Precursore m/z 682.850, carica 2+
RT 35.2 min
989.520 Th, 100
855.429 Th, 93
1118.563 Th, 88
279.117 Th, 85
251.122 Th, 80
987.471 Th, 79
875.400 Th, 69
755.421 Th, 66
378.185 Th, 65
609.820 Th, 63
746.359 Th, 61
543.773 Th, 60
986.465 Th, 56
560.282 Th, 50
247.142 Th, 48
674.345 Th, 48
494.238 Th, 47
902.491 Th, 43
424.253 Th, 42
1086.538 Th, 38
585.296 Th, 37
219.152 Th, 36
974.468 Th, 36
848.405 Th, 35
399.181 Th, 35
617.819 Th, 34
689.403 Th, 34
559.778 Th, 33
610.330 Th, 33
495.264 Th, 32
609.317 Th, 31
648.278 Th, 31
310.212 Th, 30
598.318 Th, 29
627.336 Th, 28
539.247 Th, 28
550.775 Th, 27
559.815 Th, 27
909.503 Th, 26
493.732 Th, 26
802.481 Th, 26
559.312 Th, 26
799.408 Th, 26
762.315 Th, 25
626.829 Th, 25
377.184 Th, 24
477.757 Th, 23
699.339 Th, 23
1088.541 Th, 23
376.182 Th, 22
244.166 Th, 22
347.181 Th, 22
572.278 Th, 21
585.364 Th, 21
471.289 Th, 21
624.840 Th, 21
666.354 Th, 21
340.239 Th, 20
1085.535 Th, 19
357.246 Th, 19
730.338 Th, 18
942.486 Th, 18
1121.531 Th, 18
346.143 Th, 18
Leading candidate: FVESFFHNLPK, very strong
Chemical formula: C67H93N15O16
Calculated mass: 1363.6925 Da
Explained intensity: 27%
Bonds covered: 8 of 10
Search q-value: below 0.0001
Residues whose order the peaks leave open: F6-H7, P10-K11
Fragment assignments: 244.166: y2+; 357.246: y3+; 471.289: y4+; 755.421: y6+; 902.491: y7+; 989.520: y8+; 495.264: y8++; 1118.563: y9+; 559.778: y9++; 609.317: y10++; 247.142: b2+; 376.182: b3+; 1121.531: b9+; 550.775: y9-H2O++; 219.152: a2+; 674.345: p-NH3++

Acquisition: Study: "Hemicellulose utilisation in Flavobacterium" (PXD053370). This one is from Flavobacterium sp. F52. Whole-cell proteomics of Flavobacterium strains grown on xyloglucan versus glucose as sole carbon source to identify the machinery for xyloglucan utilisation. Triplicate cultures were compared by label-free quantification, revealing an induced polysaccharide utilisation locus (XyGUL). Experimental condition: strain: DSM2064 (UW101); material: whole cells; medium: minimal A medium with glucose. The protein sample was treated with trypsin for digestion. What were the spectra measured on? Orbitrap Fusion.